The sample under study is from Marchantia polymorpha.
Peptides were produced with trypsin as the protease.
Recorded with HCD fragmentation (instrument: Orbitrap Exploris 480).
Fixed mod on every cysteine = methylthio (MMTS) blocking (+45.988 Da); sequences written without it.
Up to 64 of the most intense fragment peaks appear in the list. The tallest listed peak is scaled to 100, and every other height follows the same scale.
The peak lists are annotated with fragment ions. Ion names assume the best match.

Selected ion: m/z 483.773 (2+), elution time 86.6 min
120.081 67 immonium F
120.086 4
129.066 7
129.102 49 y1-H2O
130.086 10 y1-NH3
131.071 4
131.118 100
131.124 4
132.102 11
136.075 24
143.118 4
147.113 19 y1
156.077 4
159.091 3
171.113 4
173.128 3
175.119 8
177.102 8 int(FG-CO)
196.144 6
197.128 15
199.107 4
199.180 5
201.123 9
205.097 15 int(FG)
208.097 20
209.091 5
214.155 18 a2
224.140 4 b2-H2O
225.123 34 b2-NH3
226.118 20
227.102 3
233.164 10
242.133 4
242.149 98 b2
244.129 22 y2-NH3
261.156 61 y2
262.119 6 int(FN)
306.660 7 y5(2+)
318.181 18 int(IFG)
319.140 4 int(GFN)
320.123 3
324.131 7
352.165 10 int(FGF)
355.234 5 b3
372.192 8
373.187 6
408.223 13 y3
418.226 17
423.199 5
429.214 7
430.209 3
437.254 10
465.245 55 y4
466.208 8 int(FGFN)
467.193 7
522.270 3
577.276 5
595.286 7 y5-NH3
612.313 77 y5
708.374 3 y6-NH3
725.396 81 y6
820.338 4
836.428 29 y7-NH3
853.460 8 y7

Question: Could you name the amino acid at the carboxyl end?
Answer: K, that is, lysine.

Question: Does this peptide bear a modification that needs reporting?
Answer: No, none.

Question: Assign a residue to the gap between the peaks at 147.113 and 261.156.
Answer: The separation is 114.043, consistent with asparagine (N) at residue mass 114.043.

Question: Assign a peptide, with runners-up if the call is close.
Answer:
1) LQIFGFNK (confidence 99%)

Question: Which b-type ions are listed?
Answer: b2 and b3.

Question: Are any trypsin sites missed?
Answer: No missed sites.

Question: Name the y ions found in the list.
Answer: y1, y2, y3, y4, y5, y6 and y7.

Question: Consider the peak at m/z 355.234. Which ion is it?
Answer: What appears at m/z 355.234 is b3, namely the first 3 residues (LQI), charge 1+.